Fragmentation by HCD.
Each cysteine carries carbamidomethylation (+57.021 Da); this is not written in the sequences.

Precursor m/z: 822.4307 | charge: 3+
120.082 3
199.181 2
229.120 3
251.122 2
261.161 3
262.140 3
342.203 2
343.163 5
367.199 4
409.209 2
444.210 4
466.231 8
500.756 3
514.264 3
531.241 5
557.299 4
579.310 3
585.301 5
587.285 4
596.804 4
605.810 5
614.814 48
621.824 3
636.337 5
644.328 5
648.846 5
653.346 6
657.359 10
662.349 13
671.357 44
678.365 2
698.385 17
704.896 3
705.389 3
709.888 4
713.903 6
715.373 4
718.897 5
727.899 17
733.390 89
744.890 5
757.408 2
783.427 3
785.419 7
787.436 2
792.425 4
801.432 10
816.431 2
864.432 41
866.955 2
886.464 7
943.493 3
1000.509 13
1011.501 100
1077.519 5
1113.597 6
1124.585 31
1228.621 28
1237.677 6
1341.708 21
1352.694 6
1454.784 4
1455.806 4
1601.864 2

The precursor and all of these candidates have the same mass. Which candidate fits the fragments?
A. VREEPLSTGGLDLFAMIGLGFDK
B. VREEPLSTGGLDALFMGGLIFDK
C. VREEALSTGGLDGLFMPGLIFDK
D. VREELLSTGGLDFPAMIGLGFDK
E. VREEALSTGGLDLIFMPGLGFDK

E

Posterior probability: 0.99
Fragment annotation: imm. F (120.082) | int LD (229.120) | int IF (261.161) | y2 (262.140) | int LDL (342.203) | int GGLD (343.163) | y7(2+) (367.199) | y3 (409.209) | y4 (466.231) | b10(2+) (500.756) | b4 (514.264) | b11(2+) (557.299) | b5 (585.301) | int PGLGFD (587.285) | b12-H2O(2+) (605.810) | b12(2+) (614.814) | y6 (636.337) | b13-H2O(2+) (662.349) | b13(2+) (671.357) | b6 (698.385) | y7-H2O (715.373) | b14-H2O(2+) (718.897) | b14(2+) (727.899) | y7 (733.390) | b7 (785.419) | b15-H2O(2+) (792.425) | b15(2+) (801.432) | prec-H2O(3+) (816.431) | y8 (864.432) | b16(2+) (866.955) | b8 (886.464) | b9 (943.493) | b10 (1000.509) | y9 (1011.501) | b11 (1113.597) | y10 (1124.585) | b12 (1228.621) | y11 (1237.677) | b13 (1341.708) | y12 (1352.694) | b14 (1454.784) | b15 (1601.864)